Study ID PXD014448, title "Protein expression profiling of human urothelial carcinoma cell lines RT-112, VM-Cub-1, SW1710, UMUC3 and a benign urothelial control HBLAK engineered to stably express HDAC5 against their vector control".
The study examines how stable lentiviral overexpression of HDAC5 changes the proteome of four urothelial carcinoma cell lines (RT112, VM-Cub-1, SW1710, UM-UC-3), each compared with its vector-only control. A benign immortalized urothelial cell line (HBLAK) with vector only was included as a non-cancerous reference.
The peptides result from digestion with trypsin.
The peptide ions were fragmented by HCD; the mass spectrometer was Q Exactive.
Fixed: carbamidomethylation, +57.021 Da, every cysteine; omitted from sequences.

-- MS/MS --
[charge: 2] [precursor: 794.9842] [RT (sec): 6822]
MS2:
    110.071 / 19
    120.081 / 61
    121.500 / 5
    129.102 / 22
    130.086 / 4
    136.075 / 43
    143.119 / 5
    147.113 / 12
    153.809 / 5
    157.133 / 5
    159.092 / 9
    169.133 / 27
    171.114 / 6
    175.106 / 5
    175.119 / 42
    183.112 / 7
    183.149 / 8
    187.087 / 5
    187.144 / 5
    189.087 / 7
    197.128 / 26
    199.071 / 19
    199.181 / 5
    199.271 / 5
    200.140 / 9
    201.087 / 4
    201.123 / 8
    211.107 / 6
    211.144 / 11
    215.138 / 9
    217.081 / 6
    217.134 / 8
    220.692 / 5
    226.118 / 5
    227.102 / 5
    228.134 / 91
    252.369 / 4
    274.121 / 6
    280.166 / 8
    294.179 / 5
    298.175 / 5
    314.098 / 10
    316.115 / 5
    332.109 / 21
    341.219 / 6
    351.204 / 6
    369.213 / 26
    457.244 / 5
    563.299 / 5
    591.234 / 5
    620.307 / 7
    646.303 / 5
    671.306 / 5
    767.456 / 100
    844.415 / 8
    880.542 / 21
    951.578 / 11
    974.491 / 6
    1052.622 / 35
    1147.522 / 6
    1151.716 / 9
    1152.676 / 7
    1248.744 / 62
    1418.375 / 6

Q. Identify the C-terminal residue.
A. Arginine, R.

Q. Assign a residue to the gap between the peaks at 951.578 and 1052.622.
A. Between the peaks lies a gap of 101.044, matching threonine (T), for which the residue mass is 101.048.

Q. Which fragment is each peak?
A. 159.092 immonium W, 169.133 internal PV-28, 175.119 y1, 183.112 internal VT-18, 183.149 internal LP-28, 197.128 internal PV, 200.140 a2, 201.123 internal VT, 211.107 b2-17, 211.144 internal LP, 228.134 b2, 280.166 internal PVT-18, 298.175 internal PVT, 341.219 b3, 369.213 internal PVTA, 767.456 y6, 880.542 y7, 951.578 y8, 1052.622 y9, 1248.744 y11

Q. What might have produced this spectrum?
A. INLPVTALPPLWVR (high, 99%)